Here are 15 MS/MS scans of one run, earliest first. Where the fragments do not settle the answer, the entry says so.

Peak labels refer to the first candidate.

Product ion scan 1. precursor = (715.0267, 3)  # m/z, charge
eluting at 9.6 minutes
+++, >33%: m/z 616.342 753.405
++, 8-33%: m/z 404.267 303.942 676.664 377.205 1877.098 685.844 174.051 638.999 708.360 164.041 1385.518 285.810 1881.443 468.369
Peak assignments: -
Putative peptide: unidentified

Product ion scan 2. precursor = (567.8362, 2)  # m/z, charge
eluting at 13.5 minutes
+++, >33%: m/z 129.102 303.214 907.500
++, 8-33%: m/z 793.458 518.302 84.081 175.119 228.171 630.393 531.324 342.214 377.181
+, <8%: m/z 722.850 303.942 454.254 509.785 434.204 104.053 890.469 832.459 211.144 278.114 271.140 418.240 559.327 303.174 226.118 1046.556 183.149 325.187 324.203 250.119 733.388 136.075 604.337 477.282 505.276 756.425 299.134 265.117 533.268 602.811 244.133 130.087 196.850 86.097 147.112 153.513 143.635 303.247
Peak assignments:
y1 +R: 175.12
y2 +K: 303.21
y3 +D: 418.24
y4 +I: 531.32
y5 +V: 630.39
y6 +Y: 793.46
y7 +N: 907.50
y7^2: 454.25
y8^2 +K: 518.30
b2 +VK: 228.17
b3 +N: 342.21
b4 +Y: 505.28
b7 +VID: 832.46
y7-NH3: 890.47
y8-NH3^2: 509.79
b2-NH3: 211.14
b3-H2O: 324.20
b3-NH3: 325.19
a4: 477.28
prec-NH3^2: 559.33
internal NY-CO: 250.12
internal NY: 278.11
internal NYV: 377.18
K-NH3 immonium: 84.08
L/I immonium: 86.10
Y immonium: 136.08
Putative peptide: VKNYVIDKR
Certainty: 99%
Theoretical neutral mass: 1133.6557 Da
Error: +1.9 ppm
Bond coverage: 8 of 8
From protein: Titin (Ttn, A2ASS6)
Taxon: Mus musculus

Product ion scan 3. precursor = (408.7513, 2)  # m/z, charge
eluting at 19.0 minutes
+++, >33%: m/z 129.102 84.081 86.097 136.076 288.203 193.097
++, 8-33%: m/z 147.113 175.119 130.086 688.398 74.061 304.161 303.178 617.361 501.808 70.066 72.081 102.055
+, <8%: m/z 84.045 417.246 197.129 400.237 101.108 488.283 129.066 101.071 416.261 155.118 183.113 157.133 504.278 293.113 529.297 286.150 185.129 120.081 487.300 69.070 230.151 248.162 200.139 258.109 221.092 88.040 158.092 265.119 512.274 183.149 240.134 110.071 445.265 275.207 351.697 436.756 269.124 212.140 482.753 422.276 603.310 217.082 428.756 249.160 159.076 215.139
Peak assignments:
y1 +R: 175.12
y2 +L: 288.20
y4 +TD: 504.28
y5 +L: 617.36
y6 +A: 688.40
b2 +KA: 200.14
b5 +LTD: 529.30
y1-NH3: 158.09
b2-NH3: 183.11
b5-NH3: 512.27
a1: 101.11
prec-NH3^2: 400.24
T immonium: 74.06
K-NH3 immonium: 84.08
L/I immonium: 86.10
D immonium: 88.04
Putative peptide: KALTDLR
Certainty: 98%
Theoretical neutral mass: 815.4865 Da
Error: +1.9 ppm
Bond coverage: 5 of 6
From protein: Titin (Ttn, A2ASS6)
Taxon: Mus musculus

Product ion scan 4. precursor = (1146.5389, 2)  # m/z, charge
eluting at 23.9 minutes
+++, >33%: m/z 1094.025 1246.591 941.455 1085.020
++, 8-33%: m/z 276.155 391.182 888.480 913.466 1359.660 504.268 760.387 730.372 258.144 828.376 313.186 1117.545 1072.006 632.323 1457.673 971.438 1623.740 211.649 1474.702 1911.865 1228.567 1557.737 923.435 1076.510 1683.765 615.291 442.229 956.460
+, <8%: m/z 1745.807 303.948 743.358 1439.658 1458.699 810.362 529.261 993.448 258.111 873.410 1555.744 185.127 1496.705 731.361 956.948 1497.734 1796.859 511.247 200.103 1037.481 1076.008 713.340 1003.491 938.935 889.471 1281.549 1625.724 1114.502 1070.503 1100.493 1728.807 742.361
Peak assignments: -
Putative peptide: unknown

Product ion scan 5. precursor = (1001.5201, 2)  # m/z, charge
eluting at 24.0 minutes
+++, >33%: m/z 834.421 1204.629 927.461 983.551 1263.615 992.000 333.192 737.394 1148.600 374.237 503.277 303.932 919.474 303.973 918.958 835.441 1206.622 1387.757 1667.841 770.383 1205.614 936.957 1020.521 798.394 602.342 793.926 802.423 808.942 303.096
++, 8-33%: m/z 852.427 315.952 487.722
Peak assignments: -
Putative peptide: unassigned

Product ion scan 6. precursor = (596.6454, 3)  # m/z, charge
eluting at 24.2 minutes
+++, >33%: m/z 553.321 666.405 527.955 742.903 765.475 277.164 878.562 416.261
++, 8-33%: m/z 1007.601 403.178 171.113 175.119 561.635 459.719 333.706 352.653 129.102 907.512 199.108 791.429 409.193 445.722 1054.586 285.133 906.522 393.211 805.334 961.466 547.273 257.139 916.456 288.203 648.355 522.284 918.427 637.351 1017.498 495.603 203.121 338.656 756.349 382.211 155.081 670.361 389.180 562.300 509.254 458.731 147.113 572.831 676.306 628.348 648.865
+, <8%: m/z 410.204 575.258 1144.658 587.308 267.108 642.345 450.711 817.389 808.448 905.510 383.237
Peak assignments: -
Putative peptide: unknown

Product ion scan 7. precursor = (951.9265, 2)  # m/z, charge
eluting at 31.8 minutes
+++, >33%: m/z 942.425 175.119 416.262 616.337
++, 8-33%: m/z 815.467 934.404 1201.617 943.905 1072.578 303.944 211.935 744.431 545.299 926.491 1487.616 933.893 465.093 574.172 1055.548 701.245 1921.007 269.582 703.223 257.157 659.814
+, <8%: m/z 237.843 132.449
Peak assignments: -
Putative peptide: unknown

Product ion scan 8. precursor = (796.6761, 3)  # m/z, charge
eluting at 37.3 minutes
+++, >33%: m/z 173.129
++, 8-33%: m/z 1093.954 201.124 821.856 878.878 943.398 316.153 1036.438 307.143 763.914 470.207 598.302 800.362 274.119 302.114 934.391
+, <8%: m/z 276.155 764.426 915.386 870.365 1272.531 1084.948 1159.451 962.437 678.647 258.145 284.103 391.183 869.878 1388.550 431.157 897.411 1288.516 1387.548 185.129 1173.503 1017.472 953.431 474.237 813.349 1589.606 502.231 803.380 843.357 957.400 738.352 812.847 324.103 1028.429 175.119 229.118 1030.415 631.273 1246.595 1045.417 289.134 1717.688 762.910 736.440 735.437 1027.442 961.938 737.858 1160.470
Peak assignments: -
Putative peptide: no confident match
Some peaks fit a peptide that may have been co-isolated: SLDWENPTEREDDSDKYC(cam)K (3+, m/z 796.34): b2 201.12, y2 307.14, b3 316.15, y3 470.21, b4 502.23, y4 598.30, b5 631.27, y6 800.36, y7 915.39, y8 1030.42, y9 1159.45

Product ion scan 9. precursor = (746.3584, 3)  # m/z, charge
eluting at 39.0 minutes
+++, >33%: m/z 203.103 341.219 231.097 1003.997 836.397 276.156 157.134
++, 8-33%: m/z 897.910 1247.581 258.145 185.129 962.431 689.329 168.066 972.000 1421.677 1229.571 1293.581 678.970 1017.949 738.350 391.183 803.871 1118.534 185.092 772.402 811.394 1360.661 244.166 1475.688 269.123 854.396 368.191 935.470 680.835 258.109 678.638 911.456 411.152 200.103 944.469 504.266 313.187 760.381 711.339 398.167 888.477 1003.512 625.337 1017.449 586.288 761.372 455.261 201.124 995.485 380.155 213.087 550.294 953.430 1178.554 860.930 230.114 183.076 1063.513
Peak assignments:
y2 +PK: 244.17
y3 +P: 341.22
y4 +N: 455.26
y6 +SM(ox): 689.33
y7 +F: 836.40
y8 +V: 935.47
y9 +Q: 1063.51
y10 +D: 1178.55
y11 +D: 1293.58
y12 +K: 1421.68
y12^2: 711.34
y14^2 +TV: 811.39
y15^2 +V: 860.93
y16^2 +T: 911.46
y19^2 +GGA: 1004.00
b2 +TE: 231.10
y7-CH4SO: 772.40
y19-CH4SO^2: 972.00
y19-NH3^2: 995.49
b2-H2O: 213.09
b5-H2O: 398.17
a2: 203.10
internal TV: 201.12
internal GAT: 230.11
Putative peptide: TEGGATVTVKDDQVFSM(ox)NPPK
Certainty: 90%
Theoretical neutral mass: 2236.0682 Da
Error: -6.6 ppm
Bond coverage: 14 of 20
From protein: Myosin-4 (Myh4, Q5SX39)
Taxon: Mus musculus

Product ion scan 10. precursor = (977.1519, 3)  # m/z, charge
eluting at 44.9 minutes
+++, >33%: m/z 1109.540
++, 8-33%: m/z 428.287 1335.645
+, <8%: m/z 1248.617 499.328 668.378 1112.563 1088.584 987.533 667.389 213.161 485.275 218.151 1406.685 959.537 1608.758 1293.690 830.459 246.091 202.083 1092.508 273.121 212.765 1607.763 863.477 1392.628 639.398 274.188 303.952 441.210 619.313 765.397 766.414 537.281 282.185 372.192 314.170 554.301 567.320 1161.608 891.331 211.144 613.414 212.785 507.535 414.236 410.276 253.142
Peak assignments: -
Putative peptide: not identified

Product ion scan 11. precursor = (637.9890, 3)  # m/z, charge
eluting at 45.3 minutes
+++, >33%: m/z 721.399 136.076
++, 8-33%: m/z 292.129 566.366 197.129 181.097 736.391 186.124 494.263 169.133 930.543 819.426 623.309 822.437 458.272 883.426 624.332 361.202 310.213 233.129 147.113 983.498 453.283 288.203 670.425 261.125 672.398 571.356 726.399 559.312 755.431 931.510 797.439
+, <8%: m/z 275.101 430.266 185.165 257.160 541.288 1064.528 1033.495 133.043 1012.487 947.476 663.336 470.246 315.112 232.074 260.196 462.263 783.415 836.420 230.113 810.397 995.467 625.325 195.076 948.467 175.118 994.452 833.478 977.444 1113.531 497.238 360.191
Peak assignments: -
Putative peptide: no peptide assigned

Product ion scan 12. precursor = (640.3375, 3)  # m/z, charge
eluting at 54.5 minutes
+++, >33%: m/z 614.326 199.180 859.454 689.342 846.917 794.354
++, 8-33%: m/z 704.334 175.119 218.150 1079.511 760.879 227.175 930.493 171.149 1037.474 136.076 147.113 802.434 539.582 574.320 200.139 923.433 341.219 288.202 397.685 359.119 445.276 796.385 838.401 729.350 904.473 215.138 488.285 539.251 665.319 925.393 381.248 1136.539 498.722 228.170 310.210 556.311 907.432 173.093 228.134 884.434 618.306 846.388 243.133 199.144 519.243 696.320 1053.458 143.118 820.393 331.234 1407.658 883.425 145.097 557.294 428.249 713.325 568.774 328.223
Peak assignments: -
Putative peptide: unknown

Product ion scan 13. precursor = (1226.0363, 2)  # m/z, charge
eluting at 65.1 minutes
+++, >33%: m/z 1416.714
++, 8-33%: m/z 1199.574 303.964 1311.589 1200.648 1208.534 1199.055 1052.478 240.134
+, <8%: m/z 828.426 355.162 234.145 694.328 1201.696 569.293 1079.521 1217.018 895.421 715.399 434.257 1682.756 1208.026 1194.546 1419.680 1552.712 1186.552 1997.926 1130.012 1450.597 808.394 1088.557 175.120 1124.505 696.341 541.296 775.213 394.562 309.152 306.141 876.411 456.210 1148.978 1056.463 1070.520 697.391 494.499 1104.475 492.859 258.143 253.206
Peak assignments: -
Putative peptide: unidentified

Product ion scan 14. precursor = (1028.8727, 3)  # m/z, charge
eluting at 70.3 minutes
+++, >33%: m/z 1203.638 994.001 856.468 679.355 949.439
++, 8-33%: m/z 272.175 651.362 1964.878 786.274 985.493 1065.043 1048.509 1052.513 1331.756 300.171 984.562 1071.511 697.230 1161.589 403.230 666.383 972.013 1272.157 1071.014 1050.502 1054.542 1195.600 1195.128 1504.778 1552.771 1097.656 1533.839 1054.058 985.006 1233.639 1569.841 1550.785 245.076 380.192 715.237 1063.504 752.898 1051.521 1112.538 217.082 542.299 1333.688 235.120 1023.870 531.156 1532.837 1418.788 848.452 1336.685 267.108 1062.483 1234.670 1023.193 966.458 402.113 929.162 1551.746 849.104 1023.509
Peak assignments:
y3 +LDR: 403.23
y7: 856.47
y8 +K: 984.56
y9 +L: 1097.66
y11 +PH: 1331.76
y11^2: 666.38
y12 +S: 1418.79
y13 +N: 1532.84
y21^2: 1203.64
y22^2 +H: 1272.16
y23^2 +E: 1336.69
b2 +WI: 300.17
b4 +LE: 542.30
b5 +H: 679.36
b13: 1552.77
y21-NH3^2: 1195.13
b17-H2O^2: 985.49
a2: 272.18
a5: 651.36
prec-NH3^3: 1023.19
internal ES: 217.08
internal HP: 235.12
internal EH: 267.11
internal LEH: 380.19
y13 M+1: 1533.84
Putative peptide: WILEHPESAYNLVNSPHLKPAWVLDR
Certainty: 90%
Theoretical neutral mass: 3083.5981 Da
Error: -0.6 ppm
Bond coverage: 11 of 25
From protein: Glycogen debranching enzyme (Agl, F8VPN4)
Taxon: Mus musculus

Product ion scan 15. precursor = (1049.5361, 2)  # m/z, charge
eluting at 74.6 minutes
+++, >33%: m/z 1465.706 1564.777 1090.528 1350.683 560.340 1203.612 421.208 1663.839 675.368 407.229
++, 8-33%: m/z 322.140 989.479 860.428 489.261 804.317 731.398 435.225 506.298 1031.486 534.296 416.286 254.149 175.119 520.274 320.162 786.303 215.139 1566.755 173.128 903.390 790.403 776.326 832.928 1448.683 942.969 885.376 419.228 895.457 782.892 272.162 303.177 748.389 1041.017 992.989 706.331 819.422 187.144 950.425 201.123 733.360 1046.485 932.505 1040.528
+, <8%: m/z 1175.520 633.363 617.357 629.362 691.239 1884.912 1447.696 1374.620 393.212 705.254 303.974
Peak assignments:
y1 +R: 175.12
y2 +Q: 303.18
y3 +W: 489.26
y4 +K: 617.36
y5 +N: 731.40
y6 +E: 860.43
y7 +E: 989.48
y8 +T: 1090.53
y9 +L: 1203.61
y10 +F: 1350.68
y11 +D: 1465.71
y11^2: 733.36
y12 +V: 1564.78
y12^2: 782.89
y13 +V: 1663.84
y16^2 +TGY: 992.99
b2 +IT: 215.14
b3 +G: 272.16
b4 +Y: 435.23
b5 +V: 534.30
b6 +V: 633.36
b7 +D: 748.39
b8 +F: 895.46
y11-H2O: 1447.70
y11-NH3: 1448.68
b3-H2O: 254.15
a2: 187.14
a4: 407.23
a5: 506.30
prec-H2O^2: 1040.53
prec-NH3^2: 1041.02
internal GYV: 320.16
internal TGY: 322.14
internal GYVV: 419.23
internal TGYV: 421.21
Putative peptide: ITGYVVDFLTEENKWQR
Certainty: 99%
Theoretical neutral mass: 2097.0531 Da
Error: +2.2 ppm
Bond coverage: 16 of 16
From protein: Titin (Ttn, A2ASS6)
Taxon: Mus musculus

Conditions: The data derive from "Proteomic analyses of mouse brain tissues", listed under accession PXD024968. The specimen is from Mus musculus. Protein cleavage by trypsin. The spectra come from Q Exactive HF, and fragmentation was by HCD.